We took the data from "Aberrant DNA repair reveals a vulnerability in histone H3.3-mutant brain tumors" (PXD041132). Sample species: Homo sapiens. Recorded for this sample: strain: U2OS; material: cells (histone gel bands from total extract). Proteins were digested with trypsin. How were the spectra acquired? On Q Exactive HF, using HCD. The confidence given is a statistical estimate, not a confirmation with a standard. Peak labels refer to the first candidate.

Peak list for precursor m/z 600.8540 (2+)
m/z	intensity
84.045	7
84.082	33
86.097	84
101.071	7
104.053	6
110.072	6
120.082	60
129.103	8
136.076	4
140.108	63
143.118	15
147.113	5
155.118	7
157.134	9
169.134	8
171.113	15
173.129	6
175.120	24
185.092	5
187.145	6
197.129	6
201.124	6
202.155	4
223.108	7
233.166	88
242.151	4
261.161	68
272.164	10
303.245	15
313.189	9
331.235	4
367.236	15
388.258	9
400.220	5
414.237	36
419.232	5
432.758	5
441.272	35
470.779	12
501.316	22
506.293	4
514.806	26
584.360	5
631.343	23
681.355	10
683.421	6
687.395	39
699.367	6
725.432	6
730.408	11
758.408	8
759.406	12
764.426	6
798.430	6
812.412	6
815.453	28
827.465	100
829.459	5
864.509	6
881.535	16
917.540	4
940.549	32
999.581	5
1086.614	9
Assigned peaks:
y1 147.11
y2 331.24
y3 388.26
y5 631.34
y6 730.41
y7 827.47
y7(2+) 414.24
y8 940.55
y8(2+) 470.78
b2 261.16
y1-H2O 129.10
a2 233.17
int PV-CO 169.13
int PV 197.13
int GK[Propionyl] 242.15
int PVNEGK[Propionyl] 681.36
Imm-E-H2O 84.05
Imm-K-NH3 84.08
Imm-L/I 86.10
Imm-F 120.08
Matches:
- FILPVNEGK[Propionyl]K (prob. 0.90)
PTMs: propionylation on K9 | Formula: C57H93N13O15 | Calculated monoisotopic mass: 1199.6914 Da | Precursor mass error: +1.7 ppm | Matched intensity: 54% | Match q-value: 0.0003 | From protein: Ribosome maturation protein SBDS (SBDS, Q9Y3A5) | Protein positions: 176-185 | Organism: Homo sapiens | Order not shown by the fragments: F1-I2, N6-E7